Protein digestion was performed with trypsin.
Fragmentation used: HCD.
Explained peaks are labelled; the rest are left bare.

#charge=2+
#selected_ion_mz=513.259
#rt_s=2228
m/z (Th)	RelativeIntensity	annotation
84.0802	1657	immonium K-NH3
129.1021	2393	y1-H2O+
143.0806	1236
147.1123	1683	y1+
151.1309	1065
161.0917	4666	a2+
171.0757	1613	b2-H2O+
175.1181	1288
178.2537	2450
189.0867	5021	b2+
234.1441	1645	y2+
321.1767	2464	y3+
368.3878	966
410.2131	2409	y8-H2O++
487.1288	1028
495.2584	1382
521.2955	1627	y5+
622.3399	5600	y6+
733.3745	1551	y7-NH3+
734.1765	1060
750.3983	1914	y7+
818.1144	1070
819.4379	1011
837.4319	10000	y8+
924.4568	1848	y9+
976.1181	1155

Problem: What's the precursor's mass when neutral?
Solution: It is 1024.503 Da, since (m/z − 1.00728) × 2 gives that value.

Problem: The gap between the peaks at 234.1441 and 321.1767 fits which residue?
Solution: Gap of 87.0326 observed, consistent with residue mass 87.0320 for serine (S).

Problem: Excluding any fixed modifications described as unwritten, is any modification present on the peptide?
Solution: No, none.

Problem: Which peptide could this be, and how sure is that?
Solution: TSSQTSLSSK
Estimated confidence: 99%
Could also be: none

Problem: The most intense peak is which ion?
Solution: What appears at m/z 837.4319 is y8+, namely the last 8 residues (SQTSLSSK), charge 1+.

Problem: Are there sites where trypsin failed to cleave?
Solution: Zero.

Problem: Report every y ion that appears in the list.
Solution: y1, y2, y3, y5, y6, y7, y8 and y9.